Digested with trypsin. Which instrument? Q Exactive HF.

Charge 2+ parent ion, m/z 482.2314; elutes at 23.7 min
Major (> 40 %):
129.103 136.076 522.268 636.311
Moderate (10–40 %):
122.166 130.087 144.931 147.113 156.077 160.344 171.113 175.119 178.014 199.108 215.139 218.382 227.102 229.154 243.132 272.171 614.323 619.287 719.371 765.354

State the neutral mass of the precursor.
First m/z − 1.00728, then × 2: 962.448 Da.

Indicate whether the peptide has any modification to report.
None.

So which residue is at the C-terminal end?
Arginine, i.e. R.

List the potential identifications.
TPENPYSR
Match confidence: firm, 99%
Other candidates: none close

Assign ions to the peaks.
y1 = 175.119 | y4 = 522.268 | y5 = 636.311 | y6 = 765.354 | b2 = 199.108 | y5-17 = 619.287 | a2 = 171.113 | PE internal = 227.102 | imm(Y) = 136.076

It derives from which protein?
Protein AF-9 homolog (yaf9, Q4WPM8, Aspergillus fumigatus), residues 194 to 201 (not unique: other genes encoding it, 4).

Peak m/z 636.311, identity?
You are looking at y5 at m/z 636.311, which corresponds to the last 5 residues (NPYSR), charge 1+.

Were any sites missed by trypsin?
No missed cleavages.